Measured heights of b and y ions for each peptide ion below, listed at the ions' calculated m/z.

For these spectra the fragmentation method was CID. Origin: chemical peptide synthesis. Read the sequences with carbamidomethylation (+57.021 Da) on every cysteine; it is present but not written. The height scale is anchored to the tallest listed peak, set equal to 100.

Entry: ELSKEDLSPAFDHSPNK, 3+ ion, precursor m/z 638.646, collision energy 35
243.1339 2 b2
261.1557 4 y2
291.6534 16 y5 2+
349.1668 4 y6 2+
358.2085 12 y3
422.7010 14 y7 2+
445.2405 27 y4
451.7269 2 b8 2+
458.2609 4 b4
500.2533 4 b9 2+
506.7460 100 y9 2+
550.2620 29 y10 2+
582.2994 24 y5
587.3035 6 b5
606.8040 76 y11 2+
609.3060 4 b11 2+
664.3175 18 y12 2+
666.8195 4 b12 2+
697.3264 27 y6
702.3304 20 b6
728.8388 41 y13 2+
735.3490 16 b13 2+
778.8650 10 b14 2+
792.8863 16 y14 2+
815.4146 10 b7
827.3914 16 b15 2+
836.4023 51 y15 2+
844.3948 35 y7
884.4128 67 b16 2+
892.9443 8 y16 2+
902.4465 29 b8
915.4319 16 y8
1012.4847 29 y9
1070.5364 6 b10
1099.5167 2 y10
1332.6318 2 b12

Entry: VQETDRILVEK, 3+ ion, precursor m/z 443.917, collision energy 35
147.1128 1 y1
228.1343 11 b2
357.1768 2 b3
375.2238 1 y3
379.2502 2 y6 2+
421.7220 2 b7 2+
478.2640 1 b8 2+
487.2875 10 y8 2+
488.3079 3 y4
551.8088 100 y9 2+
592.3195 2 b10 2+
601.3920 4 y5
615.8381 31 y10 2+

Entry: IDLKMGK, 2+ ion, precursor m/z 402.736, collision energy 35
147.1128 2 y1
204.1343 3 y2
229.1183 44 b2
288.6805 30 y5 2+
335.1747 13 y3
342.2024 3 b3
346.1940 16 y6 2+
463.2697 15 y4
470.2973 1 b4
576.3538 100 y5
601.3378 2 b5
658.3593 3 b6
691.3807 47 y6

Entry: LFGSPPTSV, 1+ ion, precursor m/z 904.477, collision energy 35
403.2187 4 y4
500.2715 100 y5
502.2660 2 b5
587.3035 5 y6
644.3250 7 y7
700.3665 7 b7
787.3985 15 b8
791.3934 1 y8

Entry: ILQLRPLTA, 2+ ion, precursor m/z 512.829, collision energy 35
191.1026 6 y2
227.1754 29 b2
355.2340 28 b3
361.2396 2 b6 2+
399.7452 45 y7 2+
401.2395 63 y4
417.7816 5 b7 2+
456.2873 18 y8 2+
468.3181 83 b4
557.3406 31 y5
624.4191 71 b5
670.4246 53 y6
721.4719 1 b6
798.4832 100 y7
834.5560 16 b7
911.5673 6 y8
935.6036 2 b8

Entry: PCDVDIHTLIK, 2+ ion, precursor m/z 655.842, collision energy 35
258.0907 32 b2
260.1969 12 y2
362.7394 5 y6 2+
373.1176 82 b3
419.1816 8 b7 2+
420.2529 1 y7 2+
469.7055 16 b8 2+
472.1860 26 b4
474.3286 32 y4
526.2475 41 b9 2+
527.3006 15 y9 2+
582.7896 57 b10 2+
587.2130 69 b5
607.3159 50 y10 2+
611.3875 45 y5
700.2971 14 b6
724.4716 62 y6
837.3560 20 b7
839.4985 66 y7
938.4036 55 b8
1051.4877 34 b9
1053.5939 100 y9
1164.5718 58 b10
1213.6245 18 y10

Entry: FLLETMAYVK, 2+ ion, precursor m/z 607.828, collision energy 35
246.1812 2 y2
261.1598 27 b2
374.2438 8 b3
409.2445 8 y3
477.7519 10 y8 2+
480.2816 7 y4
503.2864 9 b4
534.2939 1 y9 2+
712.3698 23 y6
735.3746 3 b6
806.4117 5 b7
841.4124 36 y7
954.4965 100 y8
969.4750 2 b8
1067.5806 4 y9
1068.5435 8 b9

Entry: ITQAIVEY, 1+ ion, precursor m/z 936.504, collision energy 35
343.1976 2 b3
414.2347 14 b4
523.2762 3 y4
527.3188 35 b5
594.3134 3 y5
626.3872 66 b6
722.3719 7 y6
755.4298 100 b7
823.4196 1 y7

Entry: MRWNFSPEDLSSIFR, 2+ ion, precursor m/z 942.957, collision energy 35
288.1489 2 b2
322.1874 1 y2
474.2282 1 b3
522.3035 2 y4
524.7371 1 b8 2+
582.2505 1 b9 2+
588.2711 2 b4
609.3355 5 y5
638.7926 2 b10 2+
706.3463 2 y12 2+
722.4196 100 y6
725.8246 1 b12 2+
735.3395 4 b5
799.3859 2 y13 2+
822.3716 9 b6
837.4465 15 y7
877.4365 2 y14 2+
919.4243 5 b7
966.4891 2 y8
1048.4669 12 b8
1063.5419 25 y9
1150.5739 16 y10
1163.4939 85 b9
1276.5779 3 b10
1297.6423 7 y11
1363.6100 2 b11
1411.6852 5 y12
1450.6420 3 b12
1563.7261 3 b13
1597.7645 10 y13
1710.7944 5 b14

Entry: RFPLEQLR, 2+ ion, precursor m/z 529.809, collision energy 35
175.1190 25 y1
257.6605 1 b4 2+
288.2030 8 y2
304.1768 21 b2
322.1818 6 b5 2+
378.2242 14 y6 2+
386.2110 6 b6 2+
401.2296 4 b3
416.2616 72 y3
442.7531 4 b7 2+
451.7584 6 y7 2+
514.3137 29 b4
545.3042 6 y4
643.3562 79 b5
658.3882 6 y5
755.4410 100 y6
771.4148 46 b6
884.4988 44 b7
902.5094 67 y7

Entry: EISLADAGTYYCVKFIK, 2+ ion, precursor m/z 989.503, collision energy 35
330.1660 2 b3
407.2653 16 y3
514.2871 4 b5
535.3602 13 y4
560.7966 2 y8 2+
611.3204 9 y9 2+
629.3141 6 b6
634.4286 5 y5
639.8312 3 y10 2+
675.3497 15 y11 2+
700.3512 5 b7
732.8632 11 y12 2+
757.3727 2 b8
768.3818 12 y13 2+
786.3741 4 b14 2+
794.4593 19 y6
824.9238 16 y14 2+
858.4203 6 b9
859.9084 14 b15 2+
868.4398 47 y15 2+
916.4504 4 b16 2+
924.9819 14 y16 2+
957.5226 100 y7
1021.4836 4 b10
1120.5859 33 y8
1184.5470 4 b11
1221.6337 25 y9
1278.6552 71 y10
1344.5776 2 b12
1349.6923 59 y11
1443.6461 4 b13
1464.7191 43 y12
1535.7562 28 y13
1571.7410 4 b14
1648.8403 3 y14
1718.8094 5 b15
1735.8723 4 y15
1831.8936 10 b16

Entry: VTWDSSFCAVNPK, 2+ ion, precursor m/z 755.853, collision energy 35
244.1656 21 y2
358.2085 84 y3
457.2769 11 y4
502.2296 13 b4
528.3140 18 y5
589.2617 7 b5
655.7953 100 y11 2+
676.2937 5 b6
688.3447 41 y6
706.3192 13 y12 2+
823.3621 7 b7
835.4131 35 y7
922.4451 33 y8
983.3928 7 b8
1009.4772 45 y9
1054.4298 11 b9
1124.5040 30 y10
1153.4983 63 b10
1267.5413 44 b11
1310.5834 15 y11
1364.5940 1 b12

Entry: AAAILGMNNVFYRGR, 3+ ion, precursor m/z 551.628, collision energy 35
214.1186 7 b3
327.2027 18 b4
349.6903 3 y5 2+
440.2867 32 b5
456.2459 2 y7 2+
497.3082 5 b6
513.2674 8 y8 2+
578.7877 11 y9 2+
607.2984 100 y10 2+
628.3487 2 b7
663.8404 78 y11 2+
720.3824 30 y12 2+
755.9010 54 y13 2+
791.4196 2 y14 2+